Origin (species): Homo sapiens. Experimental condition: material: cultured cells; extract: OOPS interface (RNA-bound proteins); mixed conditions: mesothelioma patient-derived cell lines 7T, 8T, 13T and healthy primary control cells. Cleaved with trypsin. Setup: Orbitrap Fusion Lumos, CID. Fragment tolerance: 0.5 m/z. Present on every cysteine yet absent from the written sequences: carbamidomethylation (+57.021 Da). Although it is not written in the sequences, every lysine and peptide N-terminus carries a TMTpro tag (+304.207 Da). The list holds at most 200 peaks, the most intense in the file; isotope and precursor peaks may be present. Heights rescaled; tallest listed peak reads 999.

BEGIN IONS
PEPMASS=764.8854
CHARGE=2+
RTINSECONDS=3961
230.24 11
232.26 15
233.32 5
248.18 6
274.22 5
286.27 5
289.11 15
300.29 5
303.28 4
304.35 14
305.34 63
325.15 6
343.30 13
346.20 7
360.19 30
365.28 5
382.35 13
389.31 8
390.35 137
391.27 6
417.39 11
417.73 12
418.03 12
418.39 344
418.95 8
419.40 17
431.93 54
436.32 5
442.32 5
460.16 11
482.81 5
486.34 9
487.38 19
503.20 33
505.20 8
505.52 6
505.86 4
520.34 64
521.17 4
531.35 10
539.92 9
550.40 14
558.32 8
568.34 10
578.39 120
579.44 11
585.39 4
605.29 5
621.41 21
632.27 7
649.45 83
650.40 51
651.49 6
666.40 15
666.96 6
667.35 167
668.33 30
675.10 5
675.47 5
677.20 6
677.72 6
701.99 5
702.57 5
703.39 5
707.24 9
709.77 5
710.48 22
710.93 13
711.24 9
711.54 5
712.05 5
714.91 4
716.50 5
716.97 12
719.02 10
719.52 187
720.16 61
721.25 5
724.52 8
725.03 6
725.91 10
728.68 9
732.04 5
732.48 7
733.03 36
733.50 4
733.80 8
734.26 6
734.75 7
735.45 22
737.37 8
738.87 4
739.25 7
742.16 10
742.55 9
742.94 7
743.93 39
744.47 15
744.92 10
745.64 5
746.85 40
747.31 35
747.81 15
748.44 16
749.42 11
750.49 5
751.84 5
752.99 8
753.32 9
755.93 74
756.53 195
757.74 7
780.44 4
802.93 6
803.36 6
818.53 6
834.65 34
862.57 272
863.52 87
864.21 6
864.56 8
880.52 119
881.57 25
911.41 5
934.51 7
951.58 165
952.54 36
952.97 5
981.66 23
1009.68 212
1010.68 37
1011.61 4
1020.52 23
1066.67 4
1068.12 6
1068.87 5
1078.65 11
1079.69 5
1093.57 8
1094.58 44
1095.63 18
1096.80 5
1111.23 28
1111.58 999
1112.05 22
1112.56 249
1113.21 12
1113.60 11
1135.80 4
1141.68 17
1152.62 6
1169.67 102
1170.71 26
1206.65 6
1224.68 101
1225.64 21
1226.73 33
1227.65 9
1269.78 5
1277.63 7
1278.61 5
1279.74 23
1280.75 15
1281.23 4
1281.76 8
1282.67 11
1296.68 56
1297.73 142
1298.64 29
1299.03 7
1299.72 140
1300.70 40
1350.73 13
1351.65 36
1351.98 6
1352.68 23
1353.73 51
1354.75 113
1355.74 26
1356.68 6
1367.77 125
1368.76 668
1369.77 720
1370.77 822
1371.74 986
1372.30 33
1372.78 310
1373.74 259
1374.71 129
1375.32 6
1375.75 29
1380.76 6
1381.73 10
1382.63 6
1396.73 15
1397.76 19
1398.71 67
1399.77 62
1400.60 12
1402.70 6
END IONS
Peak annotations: y4 = 360.19, y5 +C = 520.34, y6 +F = 667.35, y8 +NV = 880.52, y9 +A = 951.58, y10 +C = 1111.58, b1 +I = 418.39, b2 +C = 578.39, b3 +A = 649.45, b5 +NV = 862.57, b6 +F = 1009.68, b7 +C = 1169.67, b8 +G = 1226.73, b9 +A = 1297.73, b10 +G = 1354.75, y5-NH3 = 503.20, y10-NH3 = 1094.58, b9-H2O = 1279.74, a1 = 390.35, a3 = 621.41, a4 = 735.45, a5 = 834.65, a6 = 981.66, prec-H2O²⁺ = 755.93, y5 M+1 = 521.17, b2 M+1 = 579.44, y6 M+1 = 668.33, b5 M+1 = 863.52, y8 M+1 = 881.57, y9 M+1 = 952.54, b6 M+1 = 1010.68, y10-NH3 M+1 = 1095.63, b7 M+1 = 1170.71, b8 M+1 = 1227.65, b9-H2O M+1 = 1280.75, b9 M+1 = 1298.64, b10 M+1 = 1355.74
Proposed peptides: {"ICANVFCGAGR": "99%"}
Chemical formula: C58[13C]7H106N18[15N]2O18S2; Calculated mass: 1527.7611 Da; Precursor mass error: -3.2 ppm; Explained intensity: 35%; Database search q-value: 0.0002; Source protein: Follistatin-related protein 1 (FSTL1, Q12841); Location: 30-40; Species: Homo sapiens; Precursor neutral mass: 1527.756 Da